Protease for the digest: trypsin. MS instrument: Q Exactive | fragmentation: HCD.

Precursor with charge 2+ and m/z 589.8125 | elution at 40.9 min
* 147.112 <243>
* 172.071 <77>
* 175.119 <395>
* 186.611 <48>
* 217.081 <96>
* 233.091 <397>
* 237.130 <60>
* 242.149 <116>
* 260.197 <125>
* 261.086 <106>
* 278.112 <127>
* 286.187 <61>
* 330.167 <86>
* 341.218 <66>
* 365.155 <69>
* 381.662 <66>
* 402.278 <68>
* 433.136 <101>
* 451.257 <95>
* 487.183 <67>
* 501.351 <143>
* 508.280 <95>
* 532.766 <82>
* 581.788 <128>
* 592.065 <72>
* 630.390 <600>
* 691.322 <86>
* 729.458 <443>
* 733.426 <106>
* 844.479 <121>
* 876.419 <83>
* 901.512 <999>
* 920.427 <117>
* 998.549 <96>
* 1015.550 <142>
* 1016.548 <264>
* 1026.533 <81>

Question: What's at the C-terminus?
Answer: Arginine (R).

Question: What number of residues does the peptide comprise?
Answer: A total of 10 residues.

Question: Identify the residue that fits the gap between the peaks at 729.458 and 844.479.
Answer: The gap is 115.021, which matches aspartate (D), residue mass 115.027.

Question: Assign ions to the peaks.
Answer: 901.512 y8, 630.390 y5, 729.458 y6, 175.119 y1, 501.351 y4, 1015.550 y9, 278.112 b2, 844.479 y7, 261.086 b2-NH3, 433.136 b4-NH3, 451.257 y8^2+, 508.280 y9^2+, 876.419 b8, 172.071 int NG, 402.278 y3, 286.187 y2-NH3

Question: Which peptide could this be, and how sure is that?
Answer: YNGDVEVVKR
Confidence in the match: 0.99

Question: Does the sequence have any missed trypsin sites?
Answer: 1, located after K9.

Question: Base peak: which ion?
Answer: mz=901.512; ion=y8; description=the last 8 residues (GDVEVVKR), charge 1+